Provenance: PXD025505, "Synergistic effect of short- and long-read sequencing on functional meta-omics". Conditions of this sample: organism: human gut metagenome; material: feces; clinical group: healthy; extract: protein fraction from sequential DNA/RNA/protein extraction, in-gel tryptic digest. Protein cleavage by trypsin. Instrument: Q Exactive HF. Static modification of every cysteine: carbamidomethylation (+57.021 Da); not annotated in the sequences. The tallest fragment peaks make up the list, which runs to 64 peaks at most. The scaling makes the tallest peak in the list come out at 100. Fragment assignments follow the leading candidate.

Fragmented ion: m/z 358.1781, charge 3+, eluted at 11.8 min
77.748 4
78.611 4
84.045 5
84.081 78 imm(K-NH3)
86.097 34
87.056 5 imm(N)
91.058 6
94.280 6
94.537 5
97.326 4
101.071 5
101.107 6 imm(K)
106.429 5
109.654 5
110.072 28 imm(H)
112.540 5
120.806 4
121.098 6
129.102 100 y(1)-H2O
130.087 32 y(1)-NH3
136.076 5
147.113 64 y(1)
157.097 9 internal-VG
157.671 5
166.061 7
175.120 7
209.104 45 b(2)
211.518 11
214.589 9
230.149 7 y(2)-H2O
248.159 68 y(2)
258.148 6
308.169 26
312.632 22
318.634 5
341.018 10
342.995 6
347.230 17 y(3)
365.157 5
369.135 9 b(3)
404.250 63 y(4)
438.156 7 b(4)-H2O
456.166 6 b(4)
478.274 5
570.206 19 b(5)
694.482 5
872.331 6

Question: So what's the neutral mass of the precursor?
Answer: Applying (m/z − 1.00728) × 3 yields 1071.512 Da.

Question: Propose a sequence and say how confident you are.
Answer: AHCSNVGVTK
Reliability: 0.99

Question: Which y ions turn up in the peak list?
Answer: y1, y2, y3 and y4.